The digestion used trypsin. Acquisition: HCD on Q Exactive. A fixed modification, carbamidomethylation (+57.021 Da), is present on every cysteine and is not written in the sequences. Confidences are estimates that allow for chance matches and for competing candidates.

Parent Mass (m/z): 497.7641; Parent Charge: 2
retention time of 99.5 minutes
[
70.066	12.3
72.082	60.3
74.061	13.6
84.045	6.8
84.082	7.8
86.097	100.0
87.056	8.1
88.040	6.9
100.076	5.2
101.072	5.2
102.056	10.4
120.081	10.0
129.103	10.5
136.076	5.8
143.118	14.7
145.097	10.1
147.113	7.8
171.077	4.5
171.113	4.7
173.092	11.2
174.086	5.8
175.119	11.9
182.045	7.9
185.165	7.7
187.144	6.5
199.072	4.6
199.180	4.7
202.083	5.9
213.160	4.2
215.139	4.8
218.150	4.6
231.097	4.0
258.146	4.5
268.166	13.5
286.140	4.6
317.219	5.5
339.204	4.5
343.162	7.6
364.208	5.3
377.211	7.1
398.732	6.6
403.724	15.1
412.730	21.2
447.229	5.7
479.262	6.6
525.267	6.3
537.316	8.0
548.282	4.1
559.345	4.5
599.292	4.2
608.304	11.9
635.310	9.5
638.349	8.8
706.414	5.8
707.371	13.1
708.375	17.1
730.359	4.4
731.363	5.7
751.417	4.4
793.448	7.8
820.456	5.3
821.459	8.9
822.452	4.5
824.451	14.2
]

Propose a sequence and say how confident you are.
NSSFIEVAK 99%

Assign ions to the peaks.
86.097 is immonium L/I, 72.082 is immonium V, 129.103 is y1-H2O, 102.056 is immonium E, 120.081 is immonium F, 87.056 is a1, 84.082 is immonium K-NH3, 147.113 is y1, 793.448 is y7, 84.045 is immonium E-H2O, 202.083 is b2, 174.086 is a2, 706.414 is y6, 317.219 is y3, 218.150 is y2, 559.345 is y5

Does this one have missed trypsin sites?
It has none.

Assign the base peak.
m/z 86.097 is due to immonium L/I, that is, the immonium ion of leucine or isoleucine.

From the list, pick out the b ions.
b2.